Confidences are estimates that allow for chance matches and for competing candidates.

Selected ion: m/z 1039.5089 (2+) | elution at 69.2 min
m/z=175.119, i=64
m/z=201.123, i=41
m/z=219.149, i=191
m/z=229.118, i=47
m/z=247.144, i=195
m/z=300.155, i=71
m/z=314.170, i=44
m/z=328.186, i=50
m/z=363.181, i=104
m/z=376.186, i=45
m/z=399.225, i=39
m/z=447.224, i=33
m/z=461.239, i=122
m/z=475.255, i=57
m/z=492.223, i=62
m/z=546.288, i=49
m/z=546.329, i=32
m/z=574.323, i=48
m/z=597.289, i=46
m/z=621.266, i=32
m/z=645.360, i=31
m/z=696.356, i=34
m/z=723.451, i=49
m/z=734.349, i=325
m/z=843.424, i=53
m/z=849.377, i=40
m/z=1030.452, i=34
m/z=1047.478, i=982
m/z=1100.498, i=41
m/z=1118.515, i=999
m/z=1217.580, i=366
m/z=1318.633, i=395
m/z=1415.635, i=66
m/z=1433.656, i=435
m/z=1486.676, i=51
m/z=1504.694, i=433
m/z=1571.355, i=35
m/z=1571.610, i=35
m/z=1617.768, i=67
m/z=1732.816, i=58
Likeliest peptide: FVVDLADTVAPTDIEEGMR - very high
Chemical formula: C90H144N22O32S
Matched intensity: 94%
Cleavages seen: 15 of 18
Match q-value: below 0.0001
Taxon: Schistosoma mansoni
Neutral mass: 2077.003 Da
Peak assignments:
175.119  y1
201.123  int TV
219.149  a2
229.118  int DL
247.144  b2
300.155  int DLA
314.170  int VVD
328.186  int VDL
363.181  y3
399.225  int VDLA
461.239  b4
492.223  y4
546.329  a5
574.323  b5
621.266  y5
645.360  b6
734.349  y6
843.424  b8-H2O
849.377  y7
1030.452  y9-NH3
1047.478  y9
1100.498  y10-H2O
1118.515  y10
1217.580  y11
1318.633  y12
1415.635  y13-H2O
1433.656  y13
1486.676  y14-H2O
1504.694  y14
1617.768  y15
1732.816  y16

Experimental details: Source species: Schistosoma mansoni. Conditions of this sample: material: esophageal fragment; time: adult, 45 days after mouse infection. Cleavage enzyme: trypsin.